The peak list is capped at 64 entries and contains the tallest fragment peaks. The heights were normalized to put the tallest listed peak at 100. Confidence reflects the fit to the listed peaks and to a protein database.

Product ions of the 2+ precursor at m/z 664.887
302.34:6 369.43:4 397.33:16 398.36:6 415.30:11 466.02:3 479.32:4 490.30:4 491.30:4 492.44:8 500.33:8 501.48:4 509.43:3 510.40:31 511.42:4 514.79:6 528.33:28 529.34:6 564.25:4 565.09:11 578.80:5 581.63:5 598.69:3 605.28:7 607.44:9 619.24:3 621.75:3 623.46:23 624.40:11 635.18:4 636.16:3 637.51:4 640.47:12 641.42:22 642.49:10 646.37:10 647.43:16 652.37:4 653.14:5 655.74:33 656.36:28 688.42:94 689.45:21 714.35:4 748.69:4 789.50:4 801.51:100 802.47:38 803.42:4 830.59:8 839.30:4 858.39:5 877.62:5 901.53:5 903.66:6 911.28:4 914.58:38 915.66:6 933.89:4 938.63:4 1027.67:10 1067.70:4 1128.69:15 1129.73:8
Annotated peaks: {"y4": 490.30, "y6": 688.42, "y7": 801.51, "y8": 914.58, "y9": 1027.67, "y10": 1128.69, "y10 2+": 565.09, "b3": 302.34, "b4": 415.30, "b5": 528.33, "b6": 641.42, "b10": 1067.70, "b4-H2O": 397.33, "b5-H2O": 510.40, "b6-H2O": 623.46, "a5": 500.33, "parent-H2O 2+": 655.74, "b4-H2O isotope": 398.36, "b5-H2O isotope": 511.42, "b5 isotope": 529.34, "b6-H2O isotope": 624.40, "b6 isotope": 642.49, "y6 isotope": 689.45, "y7 isotope": 802.47, "y8 isotope": 915.66, "y10 isotope": 1129.73}
Best match: SITLILPTDIDK
Estimated probability: 99%
Other candidates: -
Modifications: none | Chemical formula: C60H105N13O20 | Share of listed intensity explained: 72% | Bonds covered: 7 of 11 | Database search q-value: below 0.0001

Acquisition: Species in the dataset: Bathymodiolus thermophilus and Bathymodiolus azoricus. Experimental condition: material: gill tissue. The protein sample was treated with trypsin for digestion. MS2 resolution: low (0.5 m/z tolerance).